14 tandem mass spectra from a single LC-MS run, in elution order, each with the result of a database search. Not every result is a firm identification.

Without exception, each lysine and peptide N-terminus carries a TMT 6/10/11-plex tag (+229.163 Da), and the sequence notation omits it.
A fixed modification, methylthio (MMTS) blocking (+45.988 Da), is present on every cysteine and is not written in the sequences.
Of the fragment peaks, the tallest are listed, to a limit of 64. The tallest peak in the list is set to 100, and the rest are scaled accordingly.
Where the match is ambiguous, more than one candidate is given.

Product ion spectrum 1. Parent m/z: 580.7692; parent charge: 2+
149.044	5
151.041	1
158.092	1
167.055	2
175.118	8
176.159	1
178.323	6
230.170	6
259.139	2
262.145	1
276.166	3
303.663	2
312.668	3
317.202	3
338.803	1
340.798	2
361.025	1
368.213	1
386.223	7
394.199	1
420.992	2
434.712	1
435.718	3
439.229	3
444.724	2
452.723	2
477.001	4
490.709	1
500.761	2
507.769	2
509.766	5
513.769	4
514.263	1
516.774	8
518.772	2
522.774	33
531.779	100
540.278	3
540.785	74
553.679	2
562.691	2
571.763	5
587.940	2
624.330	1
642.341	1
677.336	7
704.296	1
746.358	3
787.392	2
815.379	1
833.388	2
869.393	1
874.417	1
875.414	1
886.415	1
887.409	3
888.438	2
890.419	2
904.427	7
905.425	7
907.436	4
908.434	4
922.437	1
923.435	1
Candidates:
- SS[Phospho]HTYTR (95%)
Formula: C43[13C]4H75N13[15N]O18P; Calculated monoisotopic mass: 1159.5226 Da; From protein: Filamin-C (Flnc, Q8VHX6); Protein positions: 2182-2188; Organism: Mus musculus
Fragment ions:
175.118  y1
276.166  y2
439.229  y3
540.278  y4
677.336  y5
317.202  b1
158.092  y1-17
259.139  y2-17
746.358  y6-98
386.223  b2-98
624.330  b4-98
704.296  b4-18
312.668  b4-98^2+
787.392  b5-98
394.199  b5-98^2+
888.438  b6-98
444.724  b6-98^2+
531.779  prec-98^2+
571.763  prec-18^2+
230.170  tag ion

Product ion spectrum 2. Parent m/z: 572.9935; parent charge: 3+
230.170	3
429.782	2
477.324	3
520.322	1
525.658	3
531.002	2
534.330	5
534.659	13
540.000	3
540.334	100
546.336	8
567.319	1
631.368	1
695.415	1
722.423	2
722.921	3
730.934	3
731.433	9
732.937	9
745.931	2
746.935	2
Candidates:
- GTGS[Phospho]RKDTK (30%)
- GT[Phospho]GSRKDTK (25%)
- anything else (45%)
Fragment ions, assuming the first:
477.324  y2
540.334  prec-98^3+
567.319  prec-17^3+
230.170  tag ion

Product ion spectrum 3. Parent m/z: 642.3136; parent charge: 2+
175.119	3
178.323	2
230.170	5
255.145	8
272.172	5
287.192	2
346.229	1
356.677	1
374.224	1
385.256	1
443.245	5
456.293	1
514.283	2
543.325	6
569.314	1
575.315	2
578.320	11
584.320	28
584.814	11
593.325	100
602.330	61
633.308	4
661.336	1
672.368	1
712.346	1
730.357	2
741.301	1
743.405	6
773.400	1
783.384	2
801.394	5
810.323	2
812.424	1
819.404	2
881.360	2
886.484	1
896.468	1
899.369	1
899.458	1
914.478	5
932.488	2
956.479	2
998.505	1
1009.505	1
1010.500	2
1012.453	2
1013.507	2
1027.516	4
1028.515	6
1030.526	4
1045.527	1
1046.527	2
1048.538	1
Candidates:
- GSS[Phospho]AESALPR (98%)
Formula: C47[13C]4H88N14[15N]O21P; Calculated monoisotopic mass: 1282.6121 Da; From protein: Striated muscle-specific serine/threonine-protein kinase (Speg, Q62407); Protein positions: 2018-2027; Organism: Mus musculus
Fragment ions:
175.119  y1
272.172  y2
385.256  y3
456.293  y4
543.325  y5
672.368  y6
743.405  y7
287.192  b1
374.224  b2
741.301  b5
899.369  b7
1012.453  b8
255.145  y2-17
812.424  y8-98
899.458  y9-98
443.245  b3-98
514.283  b4-98
730.357  b6-98
810.323  b6-18
801.394  b7-98
881.360  b7-18
914.478  b8-98
346.229  a2
593.325  prec-98^2+
633.308  prec-18^2+
230.170  tag ion

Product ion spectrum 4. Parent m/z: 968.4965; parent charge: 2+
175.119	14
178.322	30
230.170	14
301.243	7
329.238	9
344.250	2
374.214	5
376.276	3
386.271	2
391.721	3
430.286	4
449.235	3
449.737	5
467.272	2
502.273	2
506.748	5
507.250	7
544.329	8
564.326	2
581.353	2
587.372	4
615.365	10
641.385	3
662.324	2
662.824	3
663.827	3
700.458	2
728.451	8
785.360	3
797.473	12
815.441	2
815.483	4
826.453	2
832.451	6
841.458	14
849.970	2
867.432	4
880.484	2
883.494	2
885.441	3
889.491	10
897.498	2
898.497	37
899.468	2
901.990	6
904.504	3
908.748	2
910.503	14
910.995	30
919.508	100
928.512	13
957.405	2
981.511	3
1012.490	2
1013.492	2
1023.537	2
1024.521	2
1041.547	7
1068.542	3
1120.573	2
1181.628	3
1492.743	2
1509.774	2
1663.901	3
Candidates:
- VTNAIS[Phospho]PESSPGVGRR (90%)
- VTNAISPESS[Phospho]PGVGRR (5%)
Formula: C75[13C]4H136N24[15N]O29P; Calculated monoisotopic mass: 1934.9778 Da; From protein: Pericentriolar material 1 protein (Pcm1, Q9R0L6); Protein positions: 60-75; Organism: Mus musculus
Fragment ions, assuming the first:
175.119  y1
641.385  y6
815.441  y8
1041.547  y10
329.238  b1
430.286  b2
544.329  b3
615.365  b4
728.451  b5
1023.537  y10-18
1024.521  y10-17
1509.774  y15-98
797.473  b6-98
1663.901  b15-98
832.451  b15-98^2+
301.243  a1
587.372  a4
700.458  a5
919.508  prec-98^2+
467.272  internal-PGVGR
230.170  tag ion

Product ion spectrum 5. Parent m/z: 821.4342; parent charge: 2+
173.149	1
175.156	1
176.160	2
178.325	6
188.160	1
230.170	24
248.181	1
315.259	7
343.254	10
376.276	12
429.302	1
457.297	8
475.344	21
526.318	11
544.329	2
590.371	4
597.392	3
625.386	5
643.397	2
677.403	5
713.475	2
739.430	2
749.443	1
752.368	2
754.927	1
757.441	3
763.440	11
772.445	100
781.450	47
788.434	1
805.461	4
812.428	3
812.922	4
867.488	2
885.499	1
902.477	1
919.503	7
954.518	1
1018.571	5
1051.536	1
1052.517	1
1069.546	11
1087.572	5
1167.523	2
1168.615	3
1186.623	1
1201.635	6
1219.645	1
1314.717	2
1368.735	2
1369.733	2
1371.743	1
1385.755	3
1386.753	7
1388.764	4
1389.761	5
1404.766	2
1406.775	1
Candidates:
- INS[Phospho]VNQSDVK (99%)
Formula: C61[13C]8H119N16[15N]2O25P; Calculated monoisotopic mass: 1640.8540 Da; From protein: Nebulin (Neb, A0A571BF58); Protein positions: 5138-5147; Organism: Mus musculus
Fragment ions:
376.276  y1
475.344  y2
590.371  y3
677.403  y4
805.461  y5
919.503  y6
1018.571  y7
343.254  b1
457.297  b2
1167.523  b8
788.434  y5-17
902.477  y6-17
1201.635  y9-98
526.318  b3-98
625.386  b4-98
739.430  b5-98
867.488  b6-98
954.518  b7-98
1069.546  b8-98
1168.615  b9-98
315.259  a1
429.302  a2
772.445  prec-98^2+
812.428  prec-18^2+
812.922  prec-17^2+
230.170  tag ion

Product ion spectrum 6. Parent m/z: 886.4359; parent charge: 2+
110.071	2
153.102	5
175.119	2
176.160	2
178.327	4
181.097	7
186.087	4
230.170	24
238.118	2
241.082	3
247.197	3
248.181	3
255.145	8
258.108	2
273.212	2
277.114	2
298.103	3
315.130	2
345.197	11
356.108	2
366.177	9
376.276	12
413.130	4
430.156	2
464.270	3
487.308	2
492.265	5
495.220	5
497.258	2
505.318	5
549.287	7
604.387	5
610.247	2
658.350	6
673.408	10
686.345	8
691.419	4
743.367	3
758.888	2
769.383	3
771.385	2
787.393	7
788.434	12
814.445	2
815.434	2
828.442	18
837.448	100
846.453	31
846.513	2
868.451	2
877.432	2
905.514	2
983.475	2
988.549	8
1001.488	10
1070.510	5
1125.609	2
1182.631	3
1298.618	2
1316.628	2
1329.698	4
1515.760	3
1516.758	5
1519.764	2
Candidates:
- DFGHTVDS[Phospho]VEK (99%)
Formula: C69[13C]8H121N16[15N]2O27P; Calculated monoisotopic mass: 1770.8595 Da; From protein: Spectrin beta chain, erythrocytic (Sptb, P15508); Protein positions: 2027-2037; Organism: Mus musculus
Fragment ions:
376.276  y1
505.318  y2
604.387  y3
771.385  y4
345.197  b1
492.265  b2
549.287  b3
686.345  b4
787.393  b5
1001.488  b7
487.308  y2-18
673.408  y4-98
788.434  y5-98
988.549  y7-98
1125.609  y8-98
1182.631  y9-98
1329.698  y10-98
769.383  b5-18
868.451  b6-18
983.475  b7-18
1070.510  b8-98
1298.618  b10-98
464.270  a2
658.350  a4
837.448  prec-98^2+
877.432  prec-18^2+
110.071  immonium H
230.170  tag ion

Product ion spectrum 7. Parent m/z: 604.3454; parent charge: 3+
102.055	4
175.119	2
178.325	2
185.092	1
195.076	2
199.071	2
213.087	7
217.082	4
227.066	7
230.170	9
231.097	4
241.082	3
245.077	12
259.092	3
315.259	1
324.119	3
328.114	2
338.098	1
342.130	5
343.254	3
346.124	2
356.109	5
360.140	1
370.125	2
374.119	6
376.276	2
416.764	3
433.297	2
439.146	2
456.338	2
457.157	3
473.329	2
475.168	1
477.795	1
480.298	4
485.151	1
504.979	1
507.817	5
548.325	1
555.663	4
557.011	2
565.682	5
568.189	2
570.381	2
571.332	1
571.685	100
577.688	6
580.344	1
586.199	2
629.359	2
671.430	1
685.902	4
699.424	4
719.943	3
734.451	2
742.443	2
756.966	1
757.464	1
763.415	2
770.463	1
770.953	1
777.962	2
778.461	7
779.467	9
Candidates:
- LINELS[Phospho]TQKAR (90%)
- LINELST[Phospho]QKAR (5%)
Formula: C70[13C]8H138N19[15N]2O25P; Calculated monoisotopic mass: 1810.0119 Da; From protein: Myosin-4 (Myh4, Q5SX39); Protein positions: 1273-1283; Organism: Mus musculus
Fragment ions, assuming the first:
175.119  y1
416.764  y5^2+
343.254  b1
456.338  b2
570.381  b3
699.424  b4
507.817  y7-98^2+
629.359  y9-98^2+
685.902  y10-98^2+
734.451  b9-98^2+
315.259  a1
671.430  a4
571.685  prec-98^3+
102.055  immonium E
230.170  tag ion

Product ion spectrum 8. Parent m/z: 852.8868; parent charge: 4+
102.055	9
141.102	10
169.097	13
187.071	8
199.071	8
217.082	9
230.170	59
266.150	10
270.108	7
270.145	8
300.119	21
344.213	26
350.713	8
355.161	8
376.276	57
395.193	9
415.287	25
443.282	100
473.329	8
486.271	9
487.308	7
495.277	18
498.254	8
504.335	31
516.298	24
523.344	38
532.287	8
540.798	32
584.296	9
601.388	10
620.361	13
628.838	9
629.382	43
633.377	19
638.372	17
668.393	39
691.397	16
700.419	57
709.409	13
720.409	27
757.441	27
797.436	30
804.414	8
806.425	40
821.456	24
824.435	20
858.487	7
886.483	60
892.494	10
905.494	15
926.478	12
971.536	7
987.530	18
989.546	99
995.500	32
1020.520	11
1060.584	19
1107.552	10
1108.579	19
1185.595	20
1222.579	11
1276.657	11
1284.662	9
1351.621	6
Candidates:
- ATNLAGETES[Phospho]VSDCADNVSEAPATSEQK (75%)
- ATNLAGETESVS[Phospho]DCADNVSEAPATSEQK (20%)
From protein: Lipopolysaccharide-responsive and beige-like anchor protein (Lrba, Q9ESE1); Protein positions: 1210-1237; Organism: Mus musculus
Fragment ions, assuming the first:
376.276  y1
504.335  y2
633.377  y3
720.409  y4
821.456  y5
892.494  y6
989.546  y7
495.277  y7^2+
1060.584  y8
1276.657  y10
516.298  b3
629.382  b4
700.419  b5
757.441  b6
886.483  b7
987.530  b8
487.308  y2-17
971.536  y7-18
486.271  y7-18^2+
1185.595  b10-98
1284.662  b11-98
601.388  a4
858.487  a7
141.102  internal-AP-28
169.097  internal-AP
187.071  internal-GE
199.071  internal-SE-18
217.082  internal-SE
270.145  internal-PAT
102.055  immonium E
230.170  tag ion

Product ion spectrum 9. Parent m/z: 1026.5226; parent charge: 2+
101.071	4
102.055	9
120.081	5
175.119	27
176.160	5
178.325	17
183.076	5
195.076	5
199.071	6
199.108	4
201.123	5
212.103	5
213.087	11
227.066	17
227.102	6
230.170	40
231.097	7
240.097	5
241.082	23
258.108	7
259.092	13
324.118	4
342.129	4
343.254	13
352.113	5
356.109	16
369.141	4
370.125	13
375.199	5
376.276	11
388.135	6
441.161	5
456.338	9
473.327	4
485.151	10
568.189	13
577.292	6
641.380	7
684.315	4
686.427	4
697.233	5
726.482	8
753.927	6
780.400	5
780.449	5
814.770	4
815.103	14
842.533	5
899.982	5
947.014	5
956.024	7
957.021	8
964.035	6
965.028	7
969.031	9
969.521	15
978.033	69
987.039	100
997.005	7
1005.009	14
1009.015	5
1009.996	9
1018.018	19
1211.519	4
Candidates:
- ILTERGYS[Phospho]FVTTAER (50%)
- ILTERGY[Phospho]SFVTTAER (35%)
- anything else (15%)
Fragment ions, assuming the first:
175.119  y1
375.199  y3
577.292  y5
343.254  b1
456.338  b2
686.427  b4
842.533  b5
102.055  immonium E
120.081  immonium F
230.170  tag ion

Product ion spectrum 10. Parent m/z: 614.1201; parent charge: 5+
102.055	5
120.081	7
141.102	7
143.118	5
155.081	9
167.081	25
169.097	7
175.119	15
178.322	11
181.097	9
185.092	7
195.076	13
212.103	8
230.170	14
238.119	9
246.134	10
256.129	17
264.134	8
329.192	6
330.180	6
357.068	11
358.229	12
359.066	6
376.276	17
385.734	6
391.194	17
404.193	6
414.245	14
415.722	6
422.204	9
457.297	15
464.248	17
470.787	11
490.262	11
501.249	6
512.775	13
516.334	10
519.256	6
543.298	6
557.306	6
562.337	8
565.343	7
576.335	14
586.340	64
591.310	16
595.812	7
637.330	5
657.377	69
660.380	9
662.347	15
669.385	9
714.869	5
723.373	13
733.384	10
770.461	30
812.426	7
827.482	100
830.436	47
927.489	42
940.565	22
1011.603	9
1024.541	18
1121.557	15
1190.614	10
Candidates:
- QVEALGLATGVSPAPGTPS[Phospho]PPPAATVTDR (90%)
Formula: C128[13C]4H218N34[15N]O46P; Calculated monoisotopic mass: 3065.5637 Da; From protein: Smoothelin-like protein 2 (Smtnl2, Q8CI12); Protein positions: 80-108; Organism: Mus musculus
Fragment ions:
175.119  y1
391.194  y3
490.262  y4
591.310  y5
662.347  y6
733.384  y7
830.436  y8
415.722  y8^2+
927.489  y9
464.248  y9^2+
1024.541  y10
512.775  y10^2+
358.229  b1
457.297  b2
586.340  b3
657.377  b4
770.461  b5
827.482  b6
940.565  b7
1011.603  b8
812.426  y8-18
1190.614  y12-98
595.812  y12-98^2+
723.373  y15-98^2+
141.102  internal-PA-28
155.081  internal-PG
167.081  internal-SP-18
169.097  internal-PA
185.092  internal-SP
238.119  internal-SPA-18
256.129  internal-SPA
102.055  immonium E
230.170  tag ion

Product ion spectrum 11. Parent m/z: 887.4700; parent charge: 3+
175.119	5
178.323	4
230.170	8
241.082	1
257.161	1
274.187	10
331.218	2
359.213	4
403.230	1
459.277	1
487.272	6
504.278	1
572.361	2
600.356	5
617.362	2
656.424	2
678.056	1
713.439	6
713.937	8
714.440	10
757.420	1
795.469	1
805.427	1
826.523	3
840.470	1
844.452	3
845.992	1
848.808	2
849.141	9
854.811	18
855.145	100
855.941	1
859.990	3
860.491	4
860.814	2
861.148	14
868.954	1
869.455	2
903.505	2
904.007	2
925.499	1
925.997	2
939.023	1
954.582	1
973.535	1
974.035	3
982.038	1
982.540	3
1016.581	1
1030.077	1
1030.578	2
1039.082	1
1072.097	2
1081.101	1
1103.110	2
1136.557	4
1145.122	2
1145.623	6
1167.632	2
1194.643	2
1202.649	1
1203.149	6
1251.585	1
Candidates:
- EQILLQKDYESAS[Phospho]LTEVR (95%)
Formula: C108[13C]8H193N26[15N]2O40P; Calculated monoisotopic mass: 2659.3876 Da; From protein: Alpha-actinin-2 (Actn2, Q9JI91); Protein positions: 421-438; Organism: Mus musculus
Fragment ions:
175.119  y1
274.187  y2
403.230  y3
504.278  y4
617.362  y5
359.213  b1
487.272  b2
600.356  b3
713.439  b4
826.523  b5
954.582  b6
656.424  b7^2+
713.937  b8^2+
795.469  b9^2+
859.990  b10^2+
903.505  b11^2+
939.023  b12^2+
257.161  y2-17
757.420  y7-98
844.452  y8-98
1136.557  y10-98
1251.585  y11-98
868.954  y13-98^2+
925.499  y14-98^2+
982.038  y15-98^2+
973.535  b13-98^2+
1030.077  b14-98^2+
1145.122  b16-98^2+
331.218  a1
459.277  a2
572.361  a3
854.811  prec-98^3+
714.440  internal-LQKD
230.170  tag ion
860.491  b10^2+ 13C
869.455  y13-98^2+ 13C
904.007  b11^2+ 13C
925.997  y14-98^2+ 13C
974.035  b13-98^2+ 13C
1030.578  b14-98^2+ 13C

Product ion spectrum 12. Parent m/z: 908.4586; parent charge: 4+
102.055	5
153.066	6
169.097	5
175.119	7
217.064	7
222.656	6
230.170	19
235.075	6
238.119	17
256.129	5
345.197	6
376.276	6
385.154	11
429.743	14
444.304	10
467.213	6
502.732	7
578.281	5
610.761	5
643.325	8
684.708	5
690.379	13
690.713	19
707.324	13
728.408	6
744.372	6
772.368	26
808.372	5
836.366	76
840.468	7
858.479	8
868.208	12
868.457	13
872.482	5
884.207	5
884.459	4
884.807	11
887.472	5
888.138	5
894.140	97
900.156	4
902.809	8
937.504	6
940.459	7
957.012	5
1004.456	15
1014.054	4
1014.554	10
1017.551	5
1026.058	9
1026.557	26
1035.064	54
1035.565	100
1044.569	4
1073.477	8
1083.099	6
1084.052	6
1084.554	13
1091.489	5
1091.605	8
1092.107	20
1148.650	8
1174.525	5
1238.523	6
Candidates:
- M[Oxidation]NSEEPASM[Oxidation]ILPVES[Phospho]KGSLSDLGEDRLR (35%)
- M[Oxidation]NSEEPASM[Oxidation]ILPVESKGS[Phospho]LSDLGEDRLR (30%)
- M[Oxidation]NSEEPASM[Oxidation]ILPVESKGSLS[Phospho]DLGEDRLR (25%)
From protein: Cardiomyopathy-associated protein 5 (Cmya5, Q70KF4); Protein positions: 2190-2217; Organism: Mus musculus
Fragment ions, assuming the first:
175.119  y1
444.304  y3
222.656  y3^2+
858.479  y7
429.743  y7^2+
1084.052  y17^2+
578.281  b3
707.324  b4
836.366  b5
1004.456  b7
1091.489  b8
1238.523  b9
840.468  y7-18
872.482  y14-98^2+
1035.064  y17-98^2+
1091.605  y18-98^2+
643.325  b4-64
772.368  b5-64
940.459  b7-64
1073.477  b8-18
1174.525  b9-64
808.372  a5
238.119  internal-PAS-18
256.129  internal-PAS
102.055  immonium E
230.170  tag ion
1035.565  y17-98^2+ 13C
1084.554  y17^2+ 13C
1092.107  y18-98^2+ 13C

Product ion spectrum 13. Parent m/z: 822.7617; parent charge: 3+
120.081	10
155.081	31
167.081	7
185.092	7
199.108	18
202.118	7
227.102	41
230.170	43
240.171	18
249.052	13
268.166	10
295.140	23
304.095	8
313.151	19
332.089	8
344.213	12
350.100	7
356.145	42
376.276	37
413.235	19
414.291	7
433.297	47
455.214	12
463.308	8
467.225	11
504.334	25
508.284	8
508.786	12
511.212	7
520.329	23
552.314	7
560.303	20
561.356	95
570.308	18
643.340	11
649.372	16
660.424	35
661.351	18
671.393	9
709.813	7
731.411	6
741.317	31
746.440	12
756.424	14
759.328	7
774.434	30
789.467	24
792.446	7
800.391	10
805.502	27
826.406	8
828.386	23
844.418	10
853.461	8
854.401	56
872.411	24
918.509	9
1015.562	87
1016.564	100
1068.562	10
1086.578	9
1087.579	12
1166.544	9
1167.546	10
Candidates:
- NS[Phospho]FTIPSQPGIPEEVGAGK (99%)
Formula: C101[13C]8H175N24[15N]2O36P; Calculated monoisotopic mass: 2465.2609 Da; From protein: Titin (Ttn, A2ASS6); Protein positions: 31024-31042; Organism: Mus musculus
Fragment ions:
376.276  y1
433.297  y2
504.334  y3
561.356  y4
660.424  y5
789.467  y6
918.509  y7
1015.562  y8
508.284  y8^2+
344.213  b1
511.212  b2
759.328  b4
872.411  b5
413.235  b2-98
560.303  b3-98
661.351  b4-98
741.317  b4-18
774.434  b5-98
854.401  b5-18
1086.578  b8-98
1166.544  b8-18
844.418  a5
155.081  internal-PG
167.081  internal-PS-18
185.092  internal-PS
199.108  internal-PE-28
227.102  internal-PE
268.166  internal-PGI
295.140  internal-PSQ-18
313.151  internal-PSQ
356.145  internal-PEE
455.214  internal-PEEV
467.225  internal-PSQPG
120.081  immonium F
230.170  tag ion
1016.564  y8 13C
1167.546  b8-18 13C

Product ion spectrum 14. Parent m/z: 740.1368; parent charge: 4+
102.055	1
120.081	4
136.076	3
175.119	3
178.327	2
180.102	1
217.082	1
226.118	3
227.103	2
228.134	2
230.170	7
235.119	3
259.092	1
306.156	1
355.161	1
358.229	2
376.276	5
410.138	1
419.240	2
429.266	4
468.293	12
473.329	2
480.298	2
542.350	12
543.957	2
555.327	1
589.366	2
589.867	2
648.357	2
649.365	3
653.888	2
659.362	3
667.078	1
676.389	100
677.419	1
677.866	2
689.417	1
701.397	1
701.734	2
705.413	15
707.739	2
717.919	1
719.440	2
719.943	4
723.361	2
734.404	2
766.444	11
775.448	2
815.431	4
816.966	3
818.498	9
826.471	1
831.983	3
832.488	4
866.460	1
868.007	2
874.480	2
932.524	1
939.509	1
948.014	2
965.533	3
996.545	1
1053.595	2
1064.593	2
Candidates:
- QALYLM[Oxidation]FDTPQES[Phospho]PVKSPPVR (90%)
- QALYLM[Oxidation]FDTPQESPVKS[Phospho]PPVR (10%)
Formula: C125[13C]8H212N29[15N]2O40PS; Calculated monoisotopic mass: 2956.5175 Da; From protein: Transforming acidic coiled-coil-containing protein 2 (Tacc2, Q9JJG0); Protein positions: 747-767; Organism: Mus musculus
Fragment ions, assuming the first:
175.119  y1
468.293  y4
555.327  y5
815.431  y12^2+
543.957  y12^3+
358.229  b1
429.266  b2
542.350  b3
705.413  b4
818.498  b5
965.533  b6
589.366  y9-98^2+
653.888  y10-98^2+
717.919  y11-98^2+
766.444  y12-98^2+
816.966  y13-98^2+
874.480  y14-98^2+
948.014  y15-98^2+
677.419  a4
355.161  internal-PQE
410.138  internal-M[Oxidation]FD
102.055  immonium E
120.081  immonium F
136.076  immonium Y
230.170  tag ion
589.867  y9-98^2+ 13C

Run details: This sample is of Mus musculus origin. Sample conditions: strain: C57BL/6J; material: quadriceps muscle; extract: TiO2 phosphopeptide enrichment (acetyl-lysine flow-through); sex: male; mixed groups: young, aged, aged + Corylin, pooled reference. Peptides were produced with trypsin as the protease. Acquired on Orbitrap Fusion Lumos.